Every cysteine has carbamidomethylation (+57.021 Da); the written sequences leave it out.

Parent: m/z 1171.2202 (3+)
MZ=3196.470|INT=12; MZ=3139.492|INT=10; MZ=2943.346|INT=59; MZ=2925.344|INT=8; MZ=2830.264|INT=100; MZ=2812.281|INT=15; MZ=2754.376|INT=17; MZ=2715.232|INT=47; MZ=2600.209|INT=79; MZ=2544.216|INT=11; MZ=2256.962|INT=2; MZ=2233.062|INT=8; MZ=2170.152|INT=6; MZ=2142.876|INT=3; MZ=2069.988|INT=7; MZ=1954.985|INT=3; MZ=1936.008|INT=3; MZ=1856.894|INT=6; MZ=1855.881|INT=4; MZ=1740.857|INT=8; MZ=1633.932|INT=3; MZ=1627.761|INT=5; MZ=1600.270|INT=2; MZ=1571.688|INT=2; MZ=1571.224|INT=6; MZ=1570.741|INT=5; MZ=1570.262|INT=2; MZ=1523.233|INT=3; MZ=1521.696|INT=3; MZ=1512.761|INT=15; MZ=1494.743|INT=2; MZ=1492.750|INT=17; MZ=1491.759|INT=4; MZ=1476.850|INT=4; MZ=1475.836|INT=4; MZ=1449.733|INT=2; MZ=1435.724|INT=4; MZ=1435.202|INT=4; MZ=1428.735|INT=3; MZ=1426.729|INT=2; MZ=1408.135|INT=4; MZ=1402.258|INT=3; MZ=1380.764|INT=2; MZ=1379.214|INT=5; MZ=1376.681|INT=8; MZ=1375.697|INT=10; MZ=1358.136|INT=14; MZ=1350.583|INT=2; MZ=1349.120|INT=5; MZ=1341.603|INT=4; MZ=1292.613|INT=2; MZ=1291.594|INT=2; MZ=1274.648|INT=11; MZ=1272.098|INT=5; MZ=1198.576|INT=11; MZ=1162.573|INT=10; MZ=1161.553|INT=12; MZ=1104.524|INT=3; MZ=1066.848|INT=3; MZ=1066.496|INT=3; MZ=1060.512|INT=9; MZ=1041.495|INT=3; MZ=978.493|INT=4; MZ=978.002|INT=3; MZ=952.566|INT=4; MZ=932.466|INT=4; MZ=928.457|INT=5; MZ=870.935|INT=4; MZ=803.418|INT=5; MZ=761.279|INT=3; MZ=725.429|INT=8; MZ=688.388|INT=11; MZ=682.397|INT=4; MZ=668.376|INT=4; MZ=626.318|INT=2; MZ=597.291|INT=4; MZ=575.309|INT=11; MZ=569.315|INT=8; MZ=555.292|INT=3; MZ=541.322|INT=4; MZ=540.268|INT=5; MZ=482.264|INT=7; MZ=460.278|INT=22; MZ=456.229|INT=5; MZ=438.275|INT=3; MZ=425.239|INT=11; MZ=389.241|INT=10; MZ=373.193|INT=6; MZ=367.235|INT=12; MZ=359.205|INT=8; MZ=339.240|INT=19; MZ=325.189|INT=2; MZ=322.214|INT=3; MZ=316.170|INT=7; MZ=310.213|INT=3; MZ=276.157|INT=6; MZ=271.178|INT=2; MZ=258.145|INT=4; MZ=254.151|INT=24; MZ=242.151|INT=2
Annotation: y2 at 276.157 | y3 at 389.241 | y4 at 460.278 | y5 at 575.309 | y6 at 688.388 | y7 at 803.418 | y8 at 932.466 | y9 at 1060.512 | y10 at 1161.553 | y11 at 1274.648 | y12 at 1375.697 | y13 at 1512.761 | y14 at 1627.761 | y15 at 1740.857 | y15^2 at 870.935 | y16 at 1855.881 | y16^2 at 928.457 | y17 at 1954.985 | y17^2 at 978.002 | y18 at 2069.988 | y19 at 2233.062 | y20^2 at 1198.576 | y21^2 at 1272.098 | y22 at 2600.209 | y23 at 2715.232 | y23^2 at 1358.136 | y24 at 2830.264 | y25 at 2943.346 | y26^2 at 1521.696 | y27 at 3139.492 | y27^2 at 1570.262 | y28 at 3196.470 | b3 at 316.170 | b4 at 373.193 | b6 at 569.315 | b7 at 682.397 | y2-H2O at 258.145 | y13-H2O at 1494.743 | y22-H2O^2 at 1291.594 | y23-H2O^2 at 1349.120 | y24-H2O at 2812.281 | y25-H2O at 2925.344 | internal-AIG at 242.151 | internal-GPV at 254.151 | internal-PVI at 310.213 | internal-IGPV at 367.235 | internal-PVID at 425.239 | internal-PVIDN[Deamidated] at 540.268 | internal-PVIDN[Deamidated]G at 597.291 | y16 iso1 at 1856.894
Ranked matches:
1) MAIGPVIDN[Deamidated]GFYYDVDLDHTLTQEDIDALEK - 0.98
Molecular formula: C156H235N35O55S
Monoisotopic mass: 3510.6388 Da
Bonds covered: 27 of 30
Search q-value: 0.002
Precursor neutral mass: 3510.639 Da

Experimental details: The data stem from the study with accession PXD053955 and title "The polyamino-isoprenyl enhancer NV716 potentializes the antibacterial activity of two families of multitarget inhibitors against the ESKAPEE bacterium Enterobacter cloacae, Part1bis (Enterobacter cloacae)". Sample origin: Enterobacter cloacae. Conditions of this sample: strain: ATCC 23355; material: cell lysate; extract: streptavidin enrichment of click-labelled proteins. Peptides were produced with trypsin as the protease. Which instrument? Q Exactive Plus. The peak lists were processed by MaxQuant, which moves fragments of known charge to their 1+ m/z.